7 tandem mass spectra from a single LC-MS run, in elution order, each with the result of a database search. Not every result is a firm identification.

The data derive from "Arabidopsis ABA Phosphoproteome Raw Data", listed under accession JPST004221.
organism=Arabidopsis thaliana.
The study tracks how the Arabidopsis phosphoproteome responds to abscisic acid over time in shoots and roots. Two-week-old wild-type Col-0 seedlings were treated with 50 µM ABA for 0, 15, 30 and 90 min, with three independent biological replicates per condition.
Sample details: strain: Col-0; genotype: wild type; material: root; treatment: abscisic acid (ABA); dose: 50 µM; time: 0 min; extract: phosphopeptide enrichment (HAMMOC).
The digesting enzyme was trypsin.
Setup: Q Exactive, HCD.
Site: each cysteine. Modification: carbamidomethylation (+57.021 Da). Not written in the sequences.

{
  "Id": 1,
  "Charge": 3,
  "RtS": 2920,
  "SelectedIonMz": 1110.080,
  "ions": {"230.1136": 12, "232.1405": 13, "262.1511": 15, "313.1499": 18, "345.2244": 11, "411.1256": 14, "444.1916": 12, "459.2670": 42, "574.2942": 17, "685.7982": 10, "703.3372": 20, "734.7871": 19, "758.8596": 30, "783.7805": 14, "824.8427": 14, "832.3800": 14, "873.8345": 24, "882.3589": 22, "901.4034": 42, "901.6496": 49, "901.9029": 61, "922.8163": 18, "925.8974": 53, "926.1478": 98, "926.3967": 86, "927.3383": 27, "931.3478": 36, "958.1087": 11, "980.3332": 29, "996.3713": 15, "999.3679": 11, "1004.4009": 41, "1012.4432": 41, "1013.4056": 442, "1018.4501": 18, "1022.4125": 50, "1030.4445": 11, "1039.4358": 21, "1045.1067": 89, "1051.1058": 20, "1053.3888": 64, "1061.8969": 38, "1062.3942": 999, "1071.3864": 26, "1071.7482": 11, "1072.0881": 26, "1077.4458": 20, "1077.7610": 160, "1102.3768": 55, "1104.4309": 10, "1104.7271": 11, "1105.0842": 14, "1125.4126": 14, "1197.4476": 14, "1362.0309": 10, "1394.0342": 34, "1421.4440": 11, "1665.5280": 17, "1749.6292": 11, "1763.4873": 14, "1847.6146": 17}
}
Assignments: 262.1511 = y2, 1394.0342 = y23²⁺, 230.1136 = b2, 411.1256 = b3, 1362.0309 = y23-CH4SO²⁺, 313.1499 = b3-H3PO4, 444.1916 = b4-H3PO4
Putative peptide: TQT[Phospho]MPNNM[Oxidation]GREEDNEEDEFEDQESDSR
Conf.: tentative
Could also be: TQTMPNNM[Oxidation]GREEDNEEDEFEDQES[Phospho]DSR [doubtful]

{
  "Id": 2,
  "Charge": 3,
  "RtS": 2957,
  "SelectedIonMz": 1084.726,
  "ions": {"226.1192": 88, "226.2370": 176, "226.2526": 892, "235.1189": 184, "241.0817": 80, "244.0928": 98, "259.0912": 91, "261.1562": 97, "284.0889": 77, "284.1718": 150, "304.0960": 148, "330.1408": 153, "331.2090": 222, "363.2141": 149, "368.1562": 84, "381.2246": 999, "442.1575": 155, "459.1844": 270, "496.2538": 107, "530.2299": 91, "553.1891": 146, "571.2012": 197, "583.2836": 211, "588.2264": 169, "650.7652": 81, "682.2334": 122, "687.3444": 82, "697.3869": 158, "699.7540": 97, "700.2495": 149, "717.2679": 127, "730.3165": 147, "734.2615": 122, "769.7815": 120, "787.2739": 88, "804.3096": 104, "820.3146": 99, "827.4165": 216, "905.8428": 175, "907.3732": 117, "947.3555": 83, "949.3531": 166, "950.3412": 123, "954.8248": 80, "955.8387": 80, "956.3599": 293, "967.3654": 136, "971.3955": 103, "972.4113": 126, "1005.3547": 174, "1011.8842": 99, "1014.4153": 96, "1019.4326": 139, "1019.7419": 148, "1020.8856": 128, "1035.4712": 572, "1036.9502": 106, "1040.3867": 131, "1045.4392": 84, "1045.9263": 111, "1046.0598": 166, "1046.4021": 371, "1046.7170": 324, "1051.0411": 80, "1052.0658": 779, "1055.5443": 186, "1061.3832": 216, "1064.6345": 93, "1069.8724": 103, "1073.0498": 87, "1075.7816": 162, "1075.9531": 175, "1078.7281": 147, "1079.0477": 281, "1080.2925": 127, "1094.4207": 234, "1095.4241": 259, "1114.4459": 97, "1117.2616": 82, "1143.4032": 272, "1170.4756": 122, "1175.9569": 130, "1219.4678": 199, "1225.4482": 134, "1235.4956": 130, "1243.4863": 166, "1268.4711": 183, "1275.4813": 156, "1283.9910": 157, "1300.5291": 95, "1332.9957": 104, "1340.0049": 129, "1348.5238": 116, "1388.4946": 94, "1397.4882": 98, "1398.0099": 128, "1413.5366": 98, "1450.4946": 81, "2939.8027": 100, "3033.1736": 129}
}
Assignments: 284.1718 = y2, 381.2246 = y3, 496.2538 = y4, 583.2836 = y5, 730.3165 = y6, 972.4113 = y8, 530.2299 = y9²⁺, 699.7540 = y12²⁺, 954.8248 = y17²⁺, 1005.3547 = y18²⁺, 1069.8724 = y19²⁺, 1143.4032 = y20²⁺, 1268.4711 = y22²⁺, 1332.9957 = y23²⁺, 1397.4882 = y24²⁺, 330.1408 = b4, 459.1844 = b5, 588.2264 = b6, 717.2679 = b7, 804.3096 = b8, 967.3654 = b9, 1114.4459 = b10, 1243.4863 = b11, 363.2141 = y3-H2O, 1300.5291 = y12-H3PO4, 650.7652 = y12-H3PO4²⁺, 734.2615 = y13-H3PO4²⁺, 769.7815 = y14-H3PO4²⁺, 820.3146 = y15-H3PO4²⁺, 905.8428 = y17-H3PO4²⁺, 956.3599 = y18-H3PO4²⁺, 1020.8856 = y19-H3PO4²⁺, 1094.4207 = y20-H3PO4²⁺, 1175.9569 = y21-H3PO4²⁺, 1219.4678 = y22-H3PO4²⁺, 1283.9910 = y23-H3PO4²⁺, 1348.5238 = y24-H3PO4²⁺, 1388.4946 = y24-H2O²⁺, 442.1575 = b5-NH3, 571.2012 = b6-NH3, 700.2495 = b7-NH3, 787.2739 = b8-NH3, 949.3531 = b9-H2O, 950.3412 = b9-NH3, 1225.4482 = b11-H2O, 1052.0658 = parent-H3PO4³⁺, 1078.7281 = parent-H2O³⁺, 1079.0477 = parent-NH3³⁺, 235.1189 = int(PH), 241.0817 = int(EE-H2O), 244.0928 = int(NE), 259.0912 = int(EE)
Putative peptide: ASGNEEESYFETGNTAS[Phospho]GDS[Phospho]SNQM[Oxidation]SDPHK
Conf.: leaning
Could also be: ASGNEEESYFETGNTAS[Phospho]GDSS[Phospho]NQM[Oxidation]SDPHK [doubtful]

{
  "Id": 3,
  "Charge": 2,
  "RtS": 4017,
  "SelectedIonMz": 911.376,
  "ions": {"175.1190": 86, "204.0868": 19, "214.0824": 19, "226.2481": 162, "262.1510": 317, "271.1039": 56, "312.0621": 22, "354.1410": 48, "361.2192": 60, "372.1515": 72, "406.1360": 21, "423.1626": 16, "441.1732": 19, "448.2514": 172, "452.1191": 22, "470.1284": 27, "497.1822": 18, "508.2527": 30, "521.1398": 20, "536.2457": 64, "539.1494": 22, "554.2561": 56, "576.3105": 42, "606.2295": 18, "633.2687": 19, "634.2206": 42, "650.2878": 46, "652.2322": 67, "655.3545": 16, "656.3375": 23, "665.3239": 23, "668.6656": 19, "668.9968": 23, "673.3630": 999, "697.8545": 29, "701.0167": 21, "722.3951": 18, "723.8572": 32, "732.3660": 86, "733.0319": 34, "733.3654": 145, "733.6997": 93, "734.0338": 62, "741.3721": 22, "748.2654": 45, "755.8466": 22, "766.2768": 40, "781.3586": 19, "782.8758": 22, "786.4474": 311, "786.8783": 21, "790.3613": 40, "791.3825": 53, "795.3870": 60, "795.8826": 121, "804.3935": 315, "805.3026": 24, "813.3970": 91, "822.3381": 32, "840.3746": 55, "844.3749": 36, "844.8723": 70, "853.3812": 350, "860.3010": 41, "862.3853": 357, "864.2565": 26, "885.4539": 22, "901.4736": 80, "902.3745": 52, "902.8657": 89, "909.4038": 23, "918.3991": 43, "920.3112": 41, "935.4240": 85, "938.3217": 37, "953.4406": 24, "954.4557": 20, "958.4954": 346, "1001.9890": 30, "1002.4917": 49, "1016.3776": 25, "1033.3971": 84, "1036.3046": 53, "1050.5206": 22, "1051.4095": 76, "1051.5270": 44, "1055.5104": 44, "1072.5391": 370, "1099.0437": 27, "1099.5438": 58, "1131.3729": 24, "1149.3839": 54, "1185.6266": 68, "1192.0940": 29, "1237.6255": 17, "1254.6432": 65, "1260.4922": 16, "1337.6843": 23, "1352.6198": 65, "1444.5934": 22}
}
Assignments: 175.1190 = y1, 262.1510 = y2, 361.2192 = y3, 448.2514 = y4, 576.3105 = y5, 673.3630 = y6, 786.4474 = y7, 901.4736 = y8, 958.4954 = y9, 1072.5391 = y10, 1185.6266 = y11, 1352.6198 = y12, 755.8466 = y14²⁺, 312.0621 = b3, 470.1284 = b5, 864.2565 = b8, 1036.3046 = b10, 1149.3839 = b11, 655.3545 = y6-H2O, 656.3375 = y6-NH3, 1055.5104 = y10-NH3, 1254.6432 = y12-H3PO4, 790.3613 = y15-H3PO4²⁺, 214.0824 = b3-H3PO4, 271.1039 = b4-H3PO4, 372.1515 = b5-H3PO4, 452.1191 = b5-H2O, 539.1494 = b6-H3PO4, 652.2322 = b7-H3PO4, 766.2768 = b8-H3PO4, 938.3217 = b10-H3PO4, 1051.4095 = b11-H3PO4, 1131.3729 = b11-H2O, 862.3853 = parent-H3PO4²⁺, 902.3745 = parent-H2O²⁺, 902.8657 = parent-NH3²⁺
Putative peptide: SGS[Phospho]GTS[Phospho]LNGDLPQSVSR
Conf.: fairly confident
Could also be: S[Phospho]GSGTS[Phospho]LNGDLPQSVSR [doubtful]
Calculated monoisotopic mass: 1820.7343 Da; Matched intensity: 57%; Backbone bonds with an ion: 13 of 16

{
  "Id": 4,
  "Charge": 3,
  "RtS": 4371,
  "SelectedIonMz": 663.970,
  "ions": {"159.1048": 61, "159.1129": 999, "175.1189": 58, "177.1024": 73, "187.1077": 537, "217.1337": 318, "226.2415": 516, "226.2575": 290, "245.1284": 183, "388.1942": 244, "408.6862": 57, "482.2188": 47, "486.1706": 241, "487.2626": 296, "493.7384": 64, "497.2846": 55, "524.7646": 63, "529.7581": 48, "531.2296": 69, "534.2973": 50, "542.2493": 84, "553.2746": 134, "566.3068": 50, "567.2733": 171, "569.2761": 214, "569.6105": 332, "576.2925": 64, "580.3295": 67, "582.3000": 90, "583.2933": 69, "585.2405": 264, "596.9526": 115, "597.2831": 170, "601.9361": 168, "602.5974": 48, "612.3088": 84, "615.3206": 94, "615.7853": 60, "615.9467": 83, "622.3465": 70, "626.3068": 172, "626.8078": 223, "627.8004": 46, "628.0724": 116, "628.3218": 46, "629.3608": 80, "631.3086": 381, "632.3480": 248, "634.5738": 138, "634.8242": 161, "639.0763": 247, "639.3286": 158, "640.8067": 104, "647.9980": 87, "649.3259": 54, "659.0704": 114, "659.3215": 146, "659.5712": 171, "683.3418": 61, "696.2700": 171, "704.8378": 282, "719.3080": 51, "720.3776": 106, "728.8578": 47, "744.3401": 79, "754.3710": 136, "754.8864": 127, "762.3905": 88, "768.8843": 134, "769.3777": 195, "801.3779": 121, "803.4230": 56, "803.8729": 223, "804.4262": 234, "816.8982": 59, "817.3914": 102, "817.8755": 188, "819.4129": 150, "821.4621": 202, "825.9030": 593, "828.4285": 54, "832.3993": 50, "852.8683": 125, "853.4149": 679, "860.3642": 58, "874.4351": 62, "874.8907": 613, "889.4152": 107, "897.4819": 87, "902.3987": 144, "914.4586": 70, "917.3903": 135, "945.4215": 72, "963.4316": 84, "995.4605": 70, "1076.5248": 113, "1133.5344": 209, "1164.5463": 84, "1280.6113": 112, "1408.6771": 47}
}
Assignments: 629.3608 = y5, 583.2933 = y10²⁺, 626.8078 = y11²⁺, 683.3418 = y12²⁺, 769.3777 = y14²⁺, 852.8683 = y15²⁺, 902.3987 = y16²⁺, 601.9361 = y16³⁺, 187.1077 = b2, 995.4605 = b10, 534.2973 = y10-H3PO4²⁺, 720.3776 = y14-H3PO4²⁺, 803.8729 = y15-H3PO4²⁺, 853.4149 = y16-H3PO4²⁺, 897.4819 = b10-H3PO4, 159.1129 = a2, 631.3086 = parent-H3PO4³⁺
Putative peptide: SVVS[Phospho]GDLSGLAQS[Phospho]PQKEK
Conf.: fairly confident
Calculated monoisotopic mass: 1988.8857 Da; Matched intensity: 27%; Backbone bonds with an ion: 8 of 17

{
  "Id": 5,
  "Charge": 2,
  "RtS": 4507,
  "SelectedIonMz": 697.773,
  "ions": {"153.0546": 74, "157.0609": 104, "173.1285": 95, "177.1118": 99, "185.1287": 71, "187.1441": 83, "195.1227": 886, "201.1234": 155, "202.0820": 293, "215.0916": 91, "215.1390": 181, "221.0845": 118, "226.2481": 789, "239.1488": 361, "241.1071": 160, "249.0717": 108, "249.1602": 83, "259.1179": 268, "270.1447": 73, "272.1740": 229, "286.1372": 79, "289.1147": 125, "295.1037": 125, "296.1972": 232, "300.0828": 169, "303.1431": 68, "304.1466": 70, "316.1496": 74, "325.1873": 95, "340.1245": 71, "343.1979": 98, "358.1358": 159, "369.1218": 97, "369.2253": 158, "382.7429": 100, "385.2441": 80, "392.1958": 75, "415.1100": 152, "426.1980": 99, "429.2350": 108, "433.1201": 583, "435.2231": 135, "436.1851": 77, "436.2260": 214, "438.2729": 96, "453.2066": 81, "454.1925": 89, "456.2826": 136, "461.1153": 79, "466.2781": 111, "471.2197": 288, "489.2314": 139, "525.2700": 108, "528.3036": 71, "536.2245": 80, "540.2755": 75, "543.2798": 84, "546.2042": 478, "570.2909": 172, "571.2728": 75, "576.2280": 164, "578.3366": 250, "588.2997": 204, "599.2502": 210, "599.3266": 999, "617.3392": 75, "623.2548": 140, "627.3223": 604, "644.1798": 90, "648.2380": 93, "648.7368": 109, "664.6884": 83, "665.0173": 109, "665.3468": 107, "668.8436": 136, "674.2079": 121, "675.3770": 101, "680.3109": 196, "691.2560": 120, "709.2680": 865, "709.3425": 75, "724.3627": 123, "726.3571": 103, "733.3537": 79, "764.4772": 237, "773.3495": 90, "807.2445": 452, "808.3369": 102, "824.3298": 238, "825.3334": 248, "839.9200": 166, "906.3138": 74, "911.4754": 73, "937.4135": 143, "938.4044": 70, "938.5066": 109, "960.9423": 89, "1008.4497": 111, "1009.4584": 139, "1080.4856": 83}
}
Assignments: 249.0717 = y2, 644.1798 = y5, 807.2445 = y6, 906.3138 = y7, 202.0820 = b2, 289.1147 = b3, 489.2314 = b5, 588.2997 = b6, 433.1201 = y4-H3PO4, 546.2042 = y5-H3PO4, 709.2680 = y6-H3PO4, 808.3369 = y7-H3PO4, 1008.4497 = y9-H3PO4, 358.1358 = b4-H2O, 471.2197 = b5-H2O, 570.2909 = b6-H2O, 571.2728 = b6-NH3, 733.3537 = b7-H2O, 1009.4584 = y9-H3PO4 M+1
Putative peptide: SNSSLVYLS[Phospho]DDD
Conf.: confident
Calculated monoisotopic mass: 1393.5286 Da; Matched intensity: 26%; Backbone bonds with an ion: 6 of 11

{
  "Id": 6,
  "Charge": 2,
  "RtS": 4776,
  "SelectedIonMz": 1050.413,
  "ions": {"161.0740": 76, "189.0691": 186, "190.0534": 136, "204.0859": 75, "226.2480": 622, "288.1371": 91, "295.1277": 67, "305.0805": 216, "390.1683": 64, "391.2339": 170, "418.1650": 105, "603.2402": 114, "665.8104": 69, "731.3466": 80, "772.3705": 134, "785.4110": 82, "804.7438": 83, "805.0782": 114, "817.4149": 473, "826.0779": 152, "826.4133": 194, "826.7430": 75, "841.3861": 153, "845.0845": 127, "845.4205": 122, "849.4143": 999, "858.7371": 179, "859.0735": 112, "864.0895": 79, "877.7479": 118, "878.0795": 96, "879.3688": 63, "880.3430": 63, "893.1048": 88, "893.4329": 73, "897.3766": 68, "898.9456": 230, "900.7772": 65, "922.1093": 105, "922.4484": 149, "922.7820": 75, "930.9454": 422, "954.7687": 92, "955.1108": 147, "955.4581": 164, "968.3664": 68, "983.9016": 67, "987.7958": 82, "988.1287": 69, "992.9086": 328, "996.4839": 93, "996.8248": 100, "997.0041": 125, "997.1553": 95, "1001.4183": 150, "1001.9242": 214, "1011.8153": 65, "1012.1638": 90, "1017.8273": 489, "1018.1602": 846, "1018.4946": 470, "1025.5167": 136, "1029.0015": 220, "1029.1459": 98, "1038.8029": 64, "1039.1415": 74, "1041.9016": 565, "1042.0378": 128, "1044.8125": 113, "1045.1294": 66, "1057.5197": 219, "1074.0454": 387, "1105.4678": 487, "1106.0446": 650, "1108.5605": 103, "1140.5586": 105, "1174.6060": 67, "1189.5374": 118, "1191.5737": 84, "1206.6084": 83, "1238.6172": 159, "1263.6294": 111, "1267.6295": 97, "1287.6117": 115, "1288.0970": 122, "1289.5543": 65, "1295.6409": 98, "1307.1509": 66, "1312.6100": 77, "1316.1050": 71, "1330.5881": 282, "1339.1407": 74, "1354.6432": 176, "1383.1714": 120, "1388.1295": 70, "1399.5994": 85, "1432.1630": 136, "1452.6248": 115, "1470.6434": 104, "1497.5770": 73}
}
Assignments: 391.2339 = y3, 879.3688 = y7, 1105.4678 = y9, 1330.5881 = y11, 1497.5770 = y12, 190.0534 = b1, 305.0805 = b2, 418.1650 = b3, 603.2402 = b5, 1399.5994 = y12-H3PO4, 1470.6434 = y13-H3PO4, 897.3766 = b8-H3PO4, 390.1683 = a3, 1001.4183 = parent-H3PO4²⁺, 1041.9016 = parent-NH3²⁺, 1001.9242 = parent-H3PO4²⁺ M+1
Putative peptide: [Acetyl]-M[Oxidation]DLNAS[Phospho]PQPEEDDEPFK
Conf.: confident
Calculated monoisotopic mass: 2098.8078 Da; Matched intensity: 18%; Backbone bonds with an ion: 8 of 16

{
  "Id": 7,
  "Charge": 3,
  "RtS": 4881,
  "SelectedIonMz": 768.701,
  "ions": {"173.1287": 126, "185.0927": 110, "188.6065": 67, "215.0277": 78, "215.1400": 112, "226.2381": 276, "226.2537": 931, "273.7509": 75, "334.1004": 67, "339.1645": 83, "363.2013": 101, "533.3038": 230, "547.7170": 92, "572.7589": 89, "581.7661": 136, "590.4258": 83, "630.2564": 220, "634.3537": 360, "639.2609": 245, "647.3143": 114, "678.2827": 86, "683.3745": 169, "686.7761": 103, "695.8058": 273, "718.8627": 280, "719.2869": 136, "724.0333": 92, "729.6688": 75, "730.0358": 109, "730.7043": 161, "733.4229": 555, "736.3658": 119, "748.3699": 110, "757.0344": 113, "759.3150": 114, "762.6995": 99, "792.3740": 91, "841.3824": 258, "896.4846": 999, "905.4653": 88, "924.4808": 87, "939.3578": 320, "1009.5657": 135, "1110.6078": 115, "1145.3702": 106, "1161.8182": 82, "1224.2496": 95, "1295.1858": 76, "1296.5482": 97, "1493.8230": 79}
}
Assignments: 363.2013 = y3, 533.3038 = y5, 634.3537 = y6, 733.4229 = y7, 896.4846 = y8, 1009.5657 = y9, 1110.6078 = y10, 683.3745 = y13²⁺, 939.3578 = b8, 841.3824 = b8-H3PO4, 639.2609 = b12-H2O²⁺, 695.8058 = b13-H2O²⁺, 762.6995 = parent-H2O³⁺, 215.1400 = int(TL)
Putative peptide: S[Phospho]RGSEVENPGTTLYVTGLSTR
Conf.: tentative
Could also be: SRGS[Phospho]EVENPGTTLYVTGLSTR [doubtful]